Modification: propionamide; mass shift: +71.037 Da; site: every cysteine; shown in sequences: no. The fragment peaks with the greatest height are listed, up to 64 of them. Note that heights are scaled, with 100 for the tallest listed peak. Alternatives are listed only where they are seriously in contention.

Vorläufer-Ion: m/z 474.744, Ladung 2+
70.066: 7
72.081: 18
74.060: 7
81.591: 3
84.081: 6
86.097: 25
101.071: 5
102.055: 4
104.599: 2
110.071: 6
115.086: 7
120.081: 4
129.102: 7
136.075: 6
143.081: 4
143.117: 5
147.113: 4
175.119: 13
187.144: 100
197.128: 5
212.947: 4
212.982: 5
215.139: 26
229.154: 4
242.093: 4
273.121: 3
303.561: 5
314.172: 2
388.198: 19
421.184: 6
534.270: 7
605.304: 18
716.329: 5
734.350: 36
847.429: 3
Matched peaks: 175.119: y1 | 421.184: y3 | 534.270: y4 | 605.304: y5 | 734.350: y6 | 847.429: y7 | 215.139: b2 | 273.121: y2-NH3 | 716.329: y6-H2O | 197.128: b2-H2O | 74.060: a1 | 187.144: a2 | 314.172: internal-LEA | 86.097: immonium L/I | 102.055: immonium E
Sequence: TLEALMDR, almost certain, 99%
Modified residues: none
Elemental formula: C39H69N11O14S
Monoisotopic mass: 947.4746 Da
Share of listed intensity explained: 68%
Bond coverage: 6 of 7
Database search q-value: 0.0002
Source protein: Small ribosomal subunit protein bS6m (MRPS6, P82931)
Protein positions: 25-32
Organism: Bos taurus
Measured neutral mass: 947.473 Da

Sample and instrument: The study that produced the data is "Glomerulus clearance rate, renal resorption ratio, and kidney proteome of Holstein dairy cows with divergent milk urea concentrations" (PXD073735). Sample species: Bos taurus. Sample details: strain: German Holstein; material: kidney cortex and medulla; medium: total mixed ration, 15% crude protein. Digested with trypsin. What were the spectra measured on? Q Exactive HF.